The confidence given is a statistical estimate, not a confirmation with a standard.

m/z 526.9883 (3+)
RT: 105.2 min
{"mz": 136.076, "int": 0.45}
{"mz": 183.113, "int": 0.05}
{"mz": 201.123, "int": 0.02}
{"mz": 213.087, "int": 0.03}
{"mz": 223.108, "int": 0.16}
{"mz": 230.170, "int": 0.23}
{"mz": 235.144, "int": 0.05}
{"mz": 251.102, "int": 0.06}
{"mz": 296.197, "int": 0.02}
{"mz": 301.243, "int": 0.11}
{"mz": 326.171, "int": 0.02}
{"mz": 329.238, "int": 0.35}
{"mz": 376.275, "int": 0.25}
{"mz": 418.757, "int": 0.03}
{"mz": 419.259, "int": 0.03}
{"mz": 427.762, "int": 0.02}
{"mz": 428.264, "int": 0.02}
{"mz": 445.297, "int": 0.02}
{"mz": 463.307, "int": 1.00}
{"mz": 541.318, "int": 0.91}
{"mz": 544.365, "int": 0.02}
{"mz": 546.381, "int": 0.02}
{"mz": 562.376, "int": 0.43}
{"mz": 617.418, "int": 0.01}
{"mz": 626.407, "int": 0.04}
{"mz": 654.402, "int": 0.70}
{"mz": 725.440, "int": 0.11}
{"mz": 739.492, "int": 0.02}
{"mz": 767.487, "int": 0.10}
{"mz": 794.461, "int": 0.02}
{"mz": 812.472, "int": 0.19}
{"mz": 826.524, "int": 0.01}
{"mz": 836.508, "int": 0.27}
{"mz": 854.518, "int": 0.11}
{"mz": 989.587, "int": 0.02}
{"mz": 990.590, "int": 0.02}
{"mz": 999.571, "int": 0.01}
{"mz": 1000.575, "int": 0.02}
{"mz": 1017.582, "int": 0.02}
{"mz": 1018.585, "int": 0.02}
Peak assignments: 376.275 y1 +K(tmt), 463.307 y2 +S, 562.376 y3 +V, 725.440 y4 +Y, 812.472 y5 +S, 329.238 b1 +(tmt)-V, 541.318 b3 +PD, 654.402 b4 +I, 767.487 b5 +I, 854.518 b6 +S, 1017.582 b7 +Y, 445.297 y2-H2O, 544.365 y3-H2O, 794.461 y5-H2O, 836.508 b6-H2O, 999.571 b7-H2O, 301.243 a1, 626.407 a4, 739.492 a5, 826.524 a6, 989.587 a7, 183.113 internal IS-H2O, 201.123 internal IS, 213.087 internal PD, 223.108 internal SY-CO, 251.102 internal SY, 326.171 internal PDI, 136.076 imm(Y), 230.170 tag ion, 990.590 a7 iso1
Rank 1: (tmt)-VPDIISYVSK(tmt) (99%)
Mods: a TMT 6/10/11-plex tag on the N-terminus and a TMT 6/10/11-plex tag on K10; Elemental formula: C68[13C]8H125N13[15N]2O20; Monoisotopic mass: 1577.9434 Da; Residues whose order the peaks leave open: P2-D3

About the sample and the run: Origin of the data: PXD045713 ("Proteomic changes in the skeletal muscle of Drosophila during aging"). Sample organism: Drosophila melanogaster. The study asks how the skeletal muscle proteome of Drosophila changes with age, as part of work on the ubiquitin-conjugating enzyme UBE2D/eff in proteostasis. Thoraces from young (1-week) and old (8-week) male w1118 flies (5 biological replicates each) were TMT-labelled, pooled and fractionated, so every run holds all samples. Sample details: run type: fraction series; strain: w1118; material: thorax (skeletal muscle), male; mixed conditions: age 1 week and 8 weeks; fraction: 10. The peptides result from digestion with trypsin. The measurements used Orbitrap Fusion as the mass spectrometer and HCD for fragmentation.